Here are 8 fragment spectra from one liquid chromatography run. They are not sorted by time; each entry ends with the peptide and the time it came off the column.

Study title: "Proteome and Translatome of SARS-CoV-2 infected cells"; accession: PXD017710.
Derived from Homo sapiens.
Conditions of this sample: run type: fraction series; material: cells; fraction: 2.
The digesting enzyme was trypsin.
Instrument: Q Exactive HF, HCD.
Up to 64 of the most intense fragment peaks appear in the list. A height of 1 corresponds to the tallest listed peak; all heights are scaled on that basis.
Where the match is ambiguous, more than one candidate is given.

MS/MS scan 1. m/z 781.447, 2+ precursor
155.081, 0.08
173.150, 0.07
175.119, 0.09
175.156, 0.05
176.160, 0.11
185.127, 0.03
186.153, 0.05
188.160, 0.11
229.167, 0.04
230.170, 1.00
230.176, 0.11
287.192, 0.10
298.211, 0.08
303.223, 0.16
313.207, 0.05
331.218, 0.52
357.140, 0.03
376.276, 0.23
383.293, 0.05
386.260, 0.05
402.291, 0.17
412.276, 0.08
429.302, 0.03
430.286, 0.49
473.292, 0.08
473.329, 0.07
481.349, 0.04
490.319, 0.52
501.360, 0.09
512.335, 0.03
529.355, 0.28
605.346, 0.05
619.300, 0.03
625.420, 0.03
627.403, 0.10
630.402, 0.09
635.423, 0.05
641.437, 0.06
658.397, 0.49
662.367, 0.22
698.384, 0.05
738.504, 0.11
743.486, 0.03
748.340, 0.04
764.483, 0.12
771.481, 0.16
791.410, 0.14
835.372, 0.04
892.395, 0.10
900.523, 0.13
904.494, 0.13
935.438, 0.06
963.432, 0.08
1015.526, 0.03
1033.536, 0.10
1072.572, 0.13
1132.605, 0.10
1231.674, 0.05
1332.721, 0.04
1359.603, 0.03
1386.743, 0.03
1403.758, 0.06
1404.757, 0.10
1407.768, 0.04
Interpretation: [+229.1629]-TVVQ[+0.9840]LEGDNK[+229.1629] (prob. 0.99)
Annotation:
m/z 376.276: y1 +K[+229.1629]
m/z 490.319: y2 +N
m/z 605.346: y3 +D
m/z 662.367: y4 +G
m/z 791.410: y5 +E
m/z 904.494: y6 +L
m/z 1033.536: y7 +Q[+0.9840]
m/z 1132.605: y8 +V
m/z 1231.674: y9 +V
m/z 331.218: b1 +[+229.1629]-T
m/z 430.286: b2 +V
m/z 529.355: b3 +V
m/z 658.397: b4 +Q[+0.9840]
m/z 771.481: b5 +L
m/z 900.523: b6 +E
m/z 1072.572: b8 +GD
m/z 473.292: y2-17
m/z 1015.526: y7-18
m/z 412.276: b2-18
m/z 303.223: a1
m/z 402.291: a2
m/z 501.360: a3
m/z 630.402: a4
m/z 743.486: a5
m/z 230.170: tag ion
tR = 56.8 min

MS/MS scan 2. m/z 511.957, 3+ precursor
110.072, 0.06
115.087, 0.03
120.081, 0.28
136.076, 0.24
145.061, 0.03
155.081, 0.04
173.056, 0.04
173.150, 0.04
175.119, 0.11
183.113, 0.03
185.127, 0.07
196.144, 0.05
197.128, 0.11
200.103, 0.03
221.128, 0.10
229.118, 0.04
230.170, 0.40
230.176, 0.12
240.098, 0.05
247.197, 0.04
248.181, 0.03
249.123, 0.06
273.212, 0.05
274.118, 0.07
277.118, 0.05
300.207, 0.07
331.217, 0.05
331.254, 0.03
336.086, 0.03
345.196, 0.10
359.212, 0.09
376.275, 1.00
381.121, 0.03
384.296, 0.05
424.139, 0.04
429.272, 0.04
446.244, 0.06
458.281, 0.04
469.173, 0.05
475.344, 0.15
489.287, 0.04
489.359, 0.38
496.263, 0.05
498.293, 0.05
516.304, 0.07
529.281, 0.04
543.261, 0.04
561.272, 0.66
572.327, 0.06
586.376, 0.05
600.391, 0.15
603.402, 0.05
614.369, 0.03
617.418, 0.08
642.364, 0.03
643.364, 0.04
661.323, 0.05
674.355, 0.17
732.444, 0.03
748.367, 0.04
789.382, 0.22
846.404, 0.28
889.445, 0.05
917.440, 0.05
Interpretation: [+229.1629]-ESDLN[+0.9840]GAQIK[+229.1629] (prob. 0.99)
Annotation:
m/z 376.275: y1 +K[+229.1629]
m/z 489.359: y2 +I
m/z 617.418: y3 +Q
m/z 359.212: b1 +[+229.1629]-E
m/z 446.244: b2 +S
m/z 561.272: b3 +D
m/z 674.355: b4 +L
m/z 789.382: b5 +N[+0.9840]
m/z 846.404: b6 +G
m/z 917.440: b7 +A
m/z 600.391: y3-17
m/z 543.261: b3-18
m/z 331.217: a1
m/z 889.445: a7
m/z 145.061: int N[+0.9840]G-28
m/z 173.056: int N[+0.9840]G
m/z 200.103: int AQ
m/z 229.118: int DL
m/z 230.170: tag ion
tR = 49.4 min

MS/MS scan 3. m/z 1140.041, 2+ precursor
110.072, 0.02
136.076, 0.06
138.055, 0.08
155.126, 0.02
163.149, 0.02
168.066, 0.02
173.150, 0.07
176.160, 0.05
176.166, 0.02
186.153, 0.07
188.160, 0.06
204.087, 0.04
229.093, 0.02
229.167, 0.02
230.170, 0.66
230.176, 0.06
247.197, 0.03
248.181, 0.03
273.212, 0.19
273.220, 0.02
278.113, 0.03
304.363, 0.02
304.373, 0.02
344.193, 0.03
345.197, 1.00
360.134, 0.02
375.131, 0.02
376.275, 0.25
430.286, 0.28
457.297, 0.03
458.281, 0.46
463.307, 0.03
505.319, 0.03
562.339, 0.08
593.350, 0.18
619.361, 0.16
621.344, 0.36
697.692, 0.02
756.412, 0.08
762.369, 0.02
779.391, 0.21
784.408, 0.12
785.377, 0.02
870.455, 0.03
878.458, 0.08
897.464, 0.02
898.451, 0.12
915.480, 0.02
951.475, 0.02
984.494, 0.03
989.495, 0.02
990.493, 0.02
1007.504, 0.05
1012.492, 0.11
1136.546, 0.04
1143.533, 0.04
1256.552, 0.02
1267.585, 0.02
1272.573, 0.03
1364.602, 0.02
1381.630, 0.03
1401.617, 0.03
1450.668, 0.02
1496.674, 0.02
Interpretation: [+229.1629]-DIYYNNMEEVC[+57.0215]GGEK[+229.1629] (prob. 0.99)
Annotation:
m/z 376.275: y1 +K[+229.1629]
m/z 505.319: y2 +E
m/z 562.339: y3 +G
m/z 619.361: y4 +G
m/z 779.391: y5 +C[+57.0215]
m/z 878.458: y6 +V
m/z 1007.504: y7 +E
m/z 1136.546: y8 +E
m/z 1267.585: y9 +M
m/z 1381.630: y10 +N
m/z 345.197: b1 +[+229.1629]-D
m/z 458.281: b2 +I
m/z 621.344: b3 +Y
m/z 784.408: b4 +Y
m/z 898.451: b5 +N
m/z 1012.492: b6 +N
m/z 1143.533: b7 +M
m/z 1272.573: b8 +E
m/z 1401.617: b9 +E
m/z 762.369: y5-17
m/z 989.495: y7-18
m/z 1364.602: y10-17
m/z 430.286: a2
m/z 593.350: a3
m/z 756.412: a4
m/z 870.455: a5
m/z 984.494: a6
m/z 229.093: int NN
m/z 278.113: int YN
m/z 360.134: int NNM
m/z 375.131: int NME
m/z 136.076: imm. Y
m/z 230.170: tag ion
m/z 990.493: y7-18 M+1
tR = 73.3 min

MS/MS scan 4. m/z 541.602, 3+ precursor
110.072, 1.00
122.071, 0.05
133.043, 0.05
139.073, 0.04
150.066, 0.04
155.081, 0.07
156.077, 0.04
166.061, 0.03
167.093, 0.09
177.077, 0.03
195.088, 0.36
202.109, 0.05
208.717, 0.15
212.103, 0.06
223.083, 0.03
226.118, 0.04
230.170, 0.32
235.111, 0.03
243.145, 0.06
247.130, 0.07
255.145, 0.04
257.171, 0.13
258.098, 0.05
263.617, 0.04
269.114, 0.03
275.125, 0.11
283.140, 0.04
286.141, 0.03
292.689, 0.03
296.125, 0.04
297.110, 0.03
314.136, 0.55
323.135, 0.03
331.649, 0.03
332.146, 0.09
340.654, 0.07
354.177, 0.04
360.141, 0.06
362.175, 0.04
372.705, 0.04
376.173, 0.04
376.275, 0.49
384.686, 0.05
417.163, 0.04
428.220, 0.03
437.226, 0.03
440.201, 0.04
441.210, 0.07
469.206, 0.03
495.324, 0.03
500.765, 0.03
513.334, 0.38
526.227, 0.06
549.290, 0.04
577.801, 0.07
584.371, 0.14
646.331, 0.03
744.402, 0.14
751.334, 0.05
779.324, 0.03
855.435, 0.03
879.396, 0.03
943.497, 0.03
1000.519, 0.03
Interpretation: HGHHGPGAQC[+57.0215]AHK[+229.1629] (prob. 0.99)
Annotation:
m/z 376.275: y1 +K[+229.1629]
m/z 513.334: y2 +H
m/z 257.171: y2(2+)
m/z 584.371: y3 +A
m/z 292.689: y3(2+)
m/z 744.402: y4 +C[+57.0215]
m/z 372.705: y4(2+)
m/z 943.497: y6 +AQ
m/z 1000.519: y7 +G
m/z 500.765: y7(2+)
m/z 549.290: y8(2+) +P
m/z 577.801: y9(2+) +G
m/z 646.331: y10(2+) +H
m/z 195.088: b2 +HG
m/z 332.146: b3 +H
m/z 469.206: b4 +H
m/z 526.227: b5 +G
m/z 263.617: b5(2+)
m/z 340.654: b7(2+) +PG
m/z 751.334: b8 +A
m/z 376.173: b8(2+)
m/z 879.396: b9 +Q
m/z 440.201: b9(2+)
m/z 495.324: y2-18
m/z 855.435: y5-17
m/z 428.220: y5-17(2+)
m/z 177.077: b2-18
m/z 314.136: b3-18
m/z 331.649: b7-18(2+)
m/z 167.093: a2
m/z 441.210: a4
m/z 155.081: int GP
m/z 212.103: int GPG
m/z 226.118: int PGA
m/z 247.130: int HH-28
m/z 275.125: int HH
m/z 283.140: int GPGA
m/z 354.177: int PGAQ
m/z 110.072: imm. H
m/z 133.043: imm. C(cam)
m/z 230.170: tag ion
tR = 5.6 min

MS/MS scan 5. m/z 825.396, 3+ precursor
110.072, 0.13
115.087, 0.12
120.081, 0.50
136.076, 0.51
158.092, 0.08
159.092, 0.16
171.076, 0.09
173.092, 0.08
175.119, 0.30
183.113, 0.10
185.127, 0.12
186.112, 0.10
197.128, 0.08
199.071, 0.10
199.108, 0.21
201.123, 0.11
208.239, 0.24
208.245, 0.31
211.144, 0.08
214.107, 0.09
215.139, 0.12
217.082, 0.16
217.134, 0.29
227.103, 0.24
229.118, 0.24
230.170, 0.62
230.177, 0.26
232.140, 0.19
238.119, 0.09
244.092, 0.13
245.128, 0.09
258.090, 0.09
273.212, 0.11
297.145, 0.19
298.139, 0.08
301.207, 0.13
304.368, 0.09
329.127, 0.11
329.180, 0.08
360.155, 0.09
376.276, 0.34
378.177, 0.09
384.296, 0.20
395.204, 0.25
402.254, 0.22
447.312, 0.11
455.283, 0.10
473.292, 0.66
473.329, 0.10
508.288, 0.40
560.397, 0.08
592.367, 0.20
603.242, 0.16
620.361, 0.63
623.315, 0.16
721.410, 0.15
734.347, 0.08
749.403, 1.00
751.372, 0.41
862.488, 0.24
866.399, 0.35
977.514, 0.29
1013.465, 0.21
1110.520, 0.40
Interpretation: [+229.1629]-ATAFELDTDGNPFDQDIYGR (prob. 0.99)
Annotation:
m/z 175.119: y1 +R
m/z 232.140: y2 +G
m/z 395.204: y3 +Y
m/z 508.288: y4 +I
m/z 623.315: y5 +D
m/z 751.372: y6 +Q
m/z 866.399: y7 +D
m/z 1013.465: y8 +F
m/z 1110.520: y9 +P
m/z 301.207: b1 +[+229.1629]-A
m/z 402.254: b2 +T
m/z 473.292: b3 +A
m/z 620.361: b4 +F
m/z 749.403: b5 +E
m/z 862.488: b6 +L
m/z 977.514: b7 +D
m/z 158.092: y1-17
m/z 378.177: y3-17
m/z 734.347: y6-17
m/z 455.283: b3-18
m/z 273.212: a1
m/z 592.367: a4
m/z 721.410: a5
m/z 173.092: int TA
m/z 199.071: int DT-18
m/z 201.123: int LD-28
m/z 217.082: int DT
m/z 217.134: int PF-28
m/z 229.118: int LD
m/z 244.092: int DQ
m/z 245.128: int PF
m/z 360.155: int PFD
m/z 603.242: int PFDQD
m/z 120.081: imm. F
m/z 136.076: imm. Y
m/z 230.170: tag ion
tR = 117.3 min

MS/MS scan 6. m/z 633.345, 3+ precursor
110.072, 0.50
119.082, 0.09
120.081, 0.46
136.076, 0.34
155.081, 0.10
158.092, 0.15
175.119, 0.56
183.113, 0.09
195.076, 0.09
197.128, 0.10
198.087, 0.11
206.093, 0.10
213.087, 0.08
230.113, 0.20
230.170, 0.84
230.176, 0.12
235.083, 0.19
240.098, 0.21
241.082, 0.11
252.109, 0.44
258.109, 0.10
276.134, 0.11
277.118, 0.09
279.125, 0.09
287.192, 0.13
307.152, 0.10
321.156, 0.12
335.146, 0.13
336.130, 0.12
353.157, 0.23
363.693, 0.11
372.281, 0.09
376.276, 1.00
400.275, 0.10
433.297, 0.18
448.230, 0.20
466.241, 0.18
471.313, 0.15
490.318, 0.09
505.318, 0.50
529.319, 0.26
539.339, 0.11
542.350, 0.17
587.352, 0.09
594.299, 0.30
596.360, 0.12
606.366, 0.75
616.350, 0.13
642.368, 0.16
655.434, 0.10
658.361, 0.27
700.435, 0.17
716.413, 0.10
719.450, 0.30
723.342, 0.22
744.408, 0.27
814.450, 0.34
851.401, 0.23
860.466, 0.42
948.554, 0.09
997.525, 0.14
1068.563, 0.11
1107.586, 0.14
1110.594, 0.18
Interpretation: NHTLQEQVTQLTEK[+229.1629] (prob. 0.99)
Annotation:
m/z 376.276: y1 +K[+229.1629]
m/z 505.318: y2 +E
m/z 606.366: y3 +T
m/z 719.450: y4 +L
m/z 948.554: y6 +TQ
m/z 252.109: b2 +NH
m/z 353.157: b3 +T
m/z 466.241: b4 +L
m/z 594.299: b5 +Q
m/z 723.342: b6 +E
m/z 851.401: b7 +Q
m/z 235.083: b2-17
m/z 335.146: b3-18
m/z 336.130: b3-17
m/z 448.230: b4-18
m/z 110.072: imm. H
m/z 230.170: tag ion
tR = 58.5 min

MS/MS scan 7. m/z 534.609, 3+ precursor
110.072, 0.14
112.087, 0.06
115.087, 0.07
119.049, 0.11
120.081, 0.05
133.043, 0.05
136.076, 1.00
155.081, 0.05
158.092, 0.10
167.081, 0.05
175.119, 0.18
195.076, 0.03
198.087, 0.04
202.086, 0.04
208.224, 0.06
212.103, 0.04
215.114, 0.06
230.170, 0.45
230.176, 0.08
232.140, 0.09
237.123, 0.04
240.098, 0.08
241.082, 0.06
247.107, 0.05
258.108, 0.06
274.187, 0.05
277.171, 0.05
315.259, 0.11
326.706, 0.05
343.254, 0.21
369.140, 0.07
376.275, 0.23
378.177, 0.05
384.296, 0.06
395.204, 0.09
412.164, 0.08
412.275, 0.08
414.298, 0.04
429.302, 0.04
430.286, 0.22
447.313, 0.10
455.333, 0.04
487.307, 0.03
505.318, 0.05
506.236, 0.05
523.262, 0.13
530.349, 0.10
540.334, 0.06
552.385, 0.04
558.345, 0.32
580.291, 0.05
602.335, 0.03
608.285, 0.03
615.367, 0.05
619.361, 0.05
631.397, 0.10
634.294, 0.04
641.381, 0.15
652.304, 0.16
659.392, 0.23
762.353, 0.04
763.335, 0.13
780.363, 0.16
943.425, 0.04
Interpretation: [+229.1629]-ISQTYQQ[+0.9840]QYGR (prob. 0.98)
Annotation:
m/z 175.119: y1 +R
m/z 232.140: y2 +G
m/z 395.204: y3 +Y
m/z 523.262: y4 +Q
m/z 652.304: y5 +Q[+0.9840]
m/z 780.363: y6 +Q
m/z 943.425: y7 +Y
m/z 343.254: b1 +[+229.1629]-I
m/z 430.286: b2 +S
m/z 558.345: b3 +Q
m/z 659.392: b4 +T
m/z 158.092: y1-17
m/z 215.114: y2-17
m/z 378.177: y3-17
m/z 506.236: y4-17
m/z 763.335: y6-17
m/z 412.275: b2-18
m/z 540.334: b3-18
m/z 641.381: b4-18
m/z 315.259: a1
m/z 530.349: a3
m/z 631.397: a4
m/z 258.108: int QQ[+0.9840]
m/z 112.087: imm. R-17
m/z 136.076: imm. Y
m/z 230.170: tag ion
tR = 35.1 min

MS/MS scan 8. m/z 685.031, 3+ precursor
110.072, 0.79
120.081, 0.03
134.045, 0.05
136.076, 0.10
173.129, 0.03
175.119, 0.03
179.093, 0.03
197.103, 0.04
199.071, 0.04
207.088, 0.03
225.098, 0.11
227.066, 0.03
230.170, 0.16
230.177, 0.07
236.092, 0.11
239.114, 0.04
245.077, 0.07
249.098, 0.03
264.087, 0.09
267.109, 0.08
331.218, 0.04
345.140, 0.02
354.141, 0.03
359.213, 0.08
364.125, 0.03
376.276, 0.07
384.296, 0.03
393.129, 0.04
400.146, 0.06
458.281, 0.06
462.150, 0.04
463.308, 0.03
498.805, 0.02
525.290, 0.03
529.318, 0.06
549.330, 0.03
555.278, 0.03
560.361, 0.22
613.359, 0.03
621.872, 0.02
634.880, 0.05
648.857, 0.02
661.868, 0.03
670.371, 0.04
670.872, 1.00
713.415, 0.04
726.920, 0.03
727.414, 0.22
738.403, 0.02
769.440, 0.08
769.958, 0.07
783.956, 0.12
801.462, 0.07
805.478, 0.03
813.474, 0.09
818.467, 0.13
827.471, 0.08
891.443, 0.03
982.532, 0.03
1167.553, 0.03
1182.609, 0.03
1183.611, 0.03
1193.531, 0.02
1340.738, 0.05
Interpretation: [+229.1629]-EVATRPLTQDLLSHED (prob. 0.99)
Annotation:
m/z 134.045: y1 +D
m/z 400.146: y3 +HE
m/z 359.213: b1 +[+229.1629]-E
m/z 458.281: b2 +V
m/z 529.318: b3 +A
m/z 498.805: b7(2+)
m/z 549.330: b8(2+) +T
m/z 613.359: b9(2+) +Q
m/z 1340.738: b10 +D
m/z 670.872: b10(2+)
m/z 727.414: b11(2+) +L
m/z 783.956: b12(2+) +L
m/z 827.471: b13(2+) +S
m/z 245.077: y2-18
m/z 769.440: b5-17
m/z 661.868: b10-18(2+)
m/z 818.467: b13-18(2+)
m/z 331.218: a1
m/z 197.103: int SH-28
m/z 207.088: int SH-18
m/z 225.098: int SH
m/z 239.114: int HE-28
m/z 249.098: int HE-18
m/z 267.109: int HE
m/z 345.140: int TQD
m/z 354.141: int SHE
m/z 555.278: int PLTQD
m/z 110.072: imm. H
m/z 230.170: tag ion
tR = 69.2 min